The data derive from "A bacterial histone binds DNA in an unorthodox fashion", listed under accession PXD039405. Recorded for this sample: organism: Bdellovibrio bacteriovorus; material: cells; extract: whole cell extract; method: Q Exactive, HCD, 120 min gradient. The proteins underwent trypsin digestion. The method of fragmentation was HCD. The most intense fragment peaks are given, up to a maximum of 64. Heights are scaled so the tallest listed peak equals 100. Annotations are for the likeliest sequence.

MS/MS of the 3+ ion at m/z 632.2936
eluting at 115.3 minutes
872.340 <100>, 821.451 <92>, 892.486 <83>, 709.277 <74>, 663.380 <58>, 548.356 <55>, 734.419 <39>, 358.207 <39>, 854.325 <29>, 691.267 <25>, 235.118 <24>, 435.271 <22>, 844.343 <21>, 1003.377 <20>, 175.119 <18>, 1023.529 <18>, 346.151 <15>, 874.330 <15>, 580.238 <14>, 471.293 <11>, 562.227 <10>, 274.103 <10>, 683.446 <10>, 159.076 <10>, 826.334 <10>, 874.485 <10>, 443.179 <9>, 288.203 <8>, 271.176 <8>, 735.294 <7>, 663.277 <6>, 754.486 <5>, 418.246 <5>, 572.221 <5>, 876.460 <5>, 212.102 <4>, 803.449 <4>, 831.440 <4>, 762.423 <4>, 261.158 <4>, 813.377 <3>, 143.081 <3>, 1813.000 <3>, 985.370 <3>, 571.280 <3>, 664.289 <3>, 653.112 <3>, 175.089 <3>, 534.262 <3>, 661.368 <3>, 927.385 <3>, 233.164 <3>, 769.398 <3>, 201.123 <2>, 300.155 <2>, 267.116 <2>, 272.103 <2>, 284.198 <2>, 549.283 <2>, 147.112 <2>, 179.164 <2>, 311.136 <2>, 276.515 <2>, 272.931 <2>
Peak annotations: internal AS 159.076, y1+ 175.119, internal LF-CO 233.164, b2+ 235.118, internal LF 261.158, y2-NH3+ 271.176, internal SAD 274.103, y2+ 288.203, internal ADL 300.155, b3-H2O+ 346.151, y3-NH3+ 418.246, y3+ 435.271, internal PETD 443.179, y4+ 548.356, b5-H2O+ 562.227, b10-H2O++ 572.221, b5+ 580.238, y5+ 663.380, b6-H2O+ 691.267, b6+ 709.277, y6+ 734.419, y7-H2O+ 803.449, y7+ 821.451, a7+ 844.343, b7-H2O+ 854.325, b7+ 872.340, y8-H2O+ 874.485, y8+ 892.486, b8-H2O+ 985.370, b8+ 1003.377, y9+ 1023.529
Match: HPETDEYMASADLFLR
Conf.: high, 99%
Modifications: none
Theoretical neutral mass: 1893.8567 Da
Precursor mass error: +1.2 ppm
Bonds covered: 12 of 15
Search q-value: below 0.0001
Taxon: Bdellovibrio bacteriovorus
Observed mass: 1893.859 Da
Order not fixed by the main ion series: H1-P2, E3-D5